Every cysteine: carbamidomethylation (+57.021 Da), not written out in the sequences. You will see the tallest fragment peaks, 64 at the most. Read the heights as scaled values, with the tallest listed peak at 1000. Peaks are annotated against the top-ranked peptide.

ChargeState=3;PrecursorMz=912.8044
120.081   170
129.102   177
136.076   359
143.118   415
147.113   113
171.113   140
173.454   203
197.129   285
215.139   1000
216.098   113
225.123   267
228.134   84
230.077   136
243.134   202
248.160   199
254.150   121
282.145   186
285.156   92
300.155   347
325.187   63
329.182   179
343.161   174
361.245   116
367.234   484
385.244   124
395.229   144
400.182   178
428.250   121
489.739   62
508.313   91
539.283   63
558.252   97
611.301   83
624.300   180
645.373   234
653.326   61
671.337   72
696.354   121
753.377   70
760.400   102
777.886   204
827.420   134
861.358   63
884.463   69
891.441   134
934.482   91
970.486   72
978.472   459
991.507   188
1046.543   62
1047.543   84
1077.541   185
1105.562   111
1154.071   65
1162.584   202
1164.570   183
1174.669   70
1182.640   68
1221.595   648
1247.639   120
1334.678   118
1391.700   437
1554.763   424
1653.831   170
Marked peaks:
147.113	y1
248.160	y2
361.245	y3
508.313	y4
645.373	y5
760.400	y6
891.441	y7
978.472	y8
489.739	y8^2
1077.541	y9
1164.570	y10
1221.595	y11
611.301	y11^2
1334.678	y12
1391.700	y13
696.354	y13^2
1554.763	y14
777.886	y14^2
1653.831	y15
827.420	y15^2
934.482	y17^2
991.507	y18^2
1105.562	y20^2
1162.584	y21^2
1247.639	y23^2
243.134	b2
300.155	b3
970.486	b9
1182.640	b11
129.102	y1-H2O
1154.071	y21-NH3^2
225.123	b2-H2O
282.145	b3-H2O
395.229	b4-H2O
624.300	b6-H2O
215.139	a2
143.118	internal IG-CO
171.113	internal IG
216.098	internal NT
228.134	internal IN
230.077	internal ND
285.156	internal GIN
329.182	internal INT
343.161	internal IND
400.182	internal GIND
428.250	internal NTLV
120.081	Imm-F
136.076	Imm-Y
Candidate sequences:
#1 EIGINDINTLVYGLGSVSMDHFITK (99%)
PTMs: none | Formula: C122H194N30O39S | Precursor error: +2.7 ppm | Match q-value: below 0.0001 | From protein: DNA polymerase III subunit delta (SMUL_1100, A0AA86AKI5) | Location: 188-212 | Species: Sulfurospirillum multivorans | Stretches of unproven order: E1-I2, D6-I7

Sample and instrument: Species in the dataset: Sulfurospirillum multivorans and Sulfurospirillum cavolei NBRC 109482. Recorded for this sample: material: cells; extract: crude extract, short SDS gel cleanup. Enzymatic digestion was performed using trypsin. The fragmentation method was HCD, and the measurements were made on Orbitrap Fusion.